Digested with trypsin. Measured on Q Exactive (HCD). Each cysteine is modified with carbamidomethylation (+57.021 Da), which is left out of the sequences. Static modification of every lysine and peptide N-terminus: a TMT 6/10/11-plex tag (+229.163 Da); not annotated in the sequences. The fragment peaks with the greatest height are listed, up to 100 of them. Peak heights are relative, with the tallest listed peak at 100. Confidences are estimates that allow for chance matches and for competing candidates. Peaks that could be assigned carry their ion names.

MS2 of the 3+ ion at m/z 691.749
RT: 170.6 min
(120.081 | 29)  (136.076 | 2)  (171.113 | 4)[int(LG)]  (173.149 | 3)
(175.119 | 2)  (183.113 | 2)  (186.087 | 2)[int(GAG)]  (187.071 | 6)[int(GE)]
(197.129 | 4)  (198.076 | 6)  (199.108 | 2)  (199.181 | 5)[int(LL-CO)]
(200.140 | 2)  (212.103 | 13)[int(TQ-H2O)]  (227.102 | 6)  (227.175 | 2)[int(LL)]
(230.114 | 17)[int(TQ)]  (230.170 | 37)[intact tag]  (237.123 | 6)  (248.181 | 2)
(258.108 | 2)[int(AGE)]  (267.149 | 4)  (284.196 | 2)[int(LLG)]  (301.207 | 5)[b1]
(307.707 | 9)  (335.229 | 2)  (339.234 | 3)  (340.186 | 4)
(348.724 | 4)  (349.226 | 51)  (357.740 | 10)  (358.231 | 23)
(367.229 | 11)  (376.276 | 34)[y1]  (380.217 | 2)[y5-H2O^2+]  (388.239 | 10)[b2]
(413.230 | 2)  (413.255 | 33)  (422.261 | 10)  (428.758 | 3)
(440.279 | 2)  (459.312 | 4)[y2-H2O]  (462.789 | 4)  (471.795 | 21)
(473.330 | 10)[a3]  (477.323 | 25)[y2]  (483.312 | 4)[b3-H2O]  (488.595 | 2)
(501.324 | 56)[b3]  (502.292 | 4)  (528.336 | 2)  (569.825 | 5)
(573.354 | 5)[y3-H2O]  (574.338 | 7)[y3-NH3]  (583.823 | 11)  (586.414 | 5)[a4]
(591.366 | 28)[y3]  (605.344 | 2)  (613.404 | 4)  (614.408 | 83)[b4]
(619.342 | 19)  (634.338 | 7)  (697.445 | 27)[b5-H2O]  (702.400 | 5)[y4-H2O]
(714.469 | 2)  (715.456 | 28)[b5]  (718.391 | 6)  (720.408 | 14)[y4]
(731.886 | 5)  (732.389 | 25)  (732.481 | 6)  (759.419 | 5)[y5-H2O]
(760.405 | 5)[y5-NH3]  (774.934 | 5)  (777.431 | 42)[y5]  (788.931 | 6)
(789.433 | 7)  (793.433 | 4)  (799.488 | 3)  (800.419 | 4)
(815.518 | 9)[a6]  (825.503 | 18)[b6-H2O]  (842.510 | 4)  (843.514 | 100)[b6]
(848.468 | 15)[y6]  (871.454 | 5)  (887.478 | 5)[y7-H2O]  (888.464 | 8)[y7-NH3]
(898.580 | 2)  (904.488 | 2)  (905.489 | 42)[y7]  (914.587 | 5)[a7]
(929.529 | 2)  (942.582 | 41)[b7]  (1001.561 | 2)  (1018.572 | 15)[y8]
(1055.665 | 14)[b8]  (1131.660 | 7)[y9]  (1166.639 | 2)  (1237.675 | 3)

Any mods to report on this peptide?
No, nothing to report.

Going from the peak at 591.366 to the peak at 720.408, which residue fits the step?
The gap is 129.042, which matches glutamate (E), residue mass 129.043.

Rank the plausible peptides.
1. ASLLTQVLLGAGENTK (near certain)

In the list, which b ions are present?
b1, b2, b3, b4, b5, b6, b7 and b8.